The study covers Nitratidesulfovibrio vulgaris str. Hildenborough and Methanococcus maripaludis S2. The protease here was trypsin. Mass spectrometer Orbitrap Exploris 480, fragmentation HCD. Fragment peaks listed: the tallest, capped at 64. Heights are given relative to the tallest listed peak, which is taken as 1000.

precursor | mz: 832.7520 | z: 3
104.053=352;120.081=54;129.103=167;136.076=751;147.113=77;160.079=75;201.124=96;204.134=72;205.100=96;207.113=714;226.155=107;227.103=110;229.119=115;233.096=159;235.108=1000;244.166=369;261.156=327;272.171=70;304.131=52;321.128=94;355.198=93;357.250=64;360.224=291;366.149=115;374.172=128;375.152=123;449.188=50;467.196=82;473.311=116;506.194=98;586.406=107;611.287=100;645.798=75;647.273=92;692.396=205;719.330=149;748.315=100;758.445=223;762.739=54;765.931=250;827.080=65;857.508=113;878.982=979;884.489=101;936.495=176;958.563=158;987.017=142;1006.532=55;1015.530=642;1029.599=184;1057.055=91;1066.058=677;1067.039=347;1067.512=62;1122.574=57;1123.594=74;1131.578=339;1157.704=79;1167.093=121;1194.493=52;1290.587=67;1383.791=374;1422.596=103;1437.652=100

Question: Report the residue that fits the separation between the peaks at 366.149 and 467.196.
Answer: Subtraction gives 101.047, which matches the residue mass of threonine (T) (101.048).

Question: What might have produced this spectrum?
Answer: YAMTGTDPEFPEKATVGDIIVGGK
How sure: very strong

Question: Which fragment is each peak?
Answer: b_2 235.108, y_17++ 878.982, Y immonium 136.076, a_2 207.113, y_21++ 1066.058, y_20++ 1015.530, y_14 1383.791, M immonium 104.053, y_22++ 1131.578, y_3 261.156, y_4 360.224, y_15++ 765.931, y_8 758.445, y_14++ 692.396, y_11 1029.599, y_18++ 936.495, y_1-H2O 129.103, internal-MT 233.096, y_10 958.563, y_19++ 987.017, internal-PEF 374.172, internal-TGTD 375.152, y_23++ 1167.093, y_5 473.311, internal-DI 229.119, b_3 366.149, y_9 857.508, internal-PE 227.103, internal-TV 201.124, internal-MT-CO 205.100, internal-PEK 355.198, y_21-H2O++ 1057.055, b_4 467.196, y_12 1157.704, y_1 147.113, y_2 204.134, precursor-NH3+++ 827.080, y_22-H2O++ 1122.574, y_20-H2O++ 1006.532, F immonium 120.081, internal-AMT 304.131, b_4-H2O 449.188

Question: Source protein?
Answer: 3-isopropylmalate dehydratase small subunit (leuD, Q6M0Y2, Methanococcus maripaludis), residues 38 to 61.

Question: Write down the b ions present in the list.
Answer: b2, b3 and b4.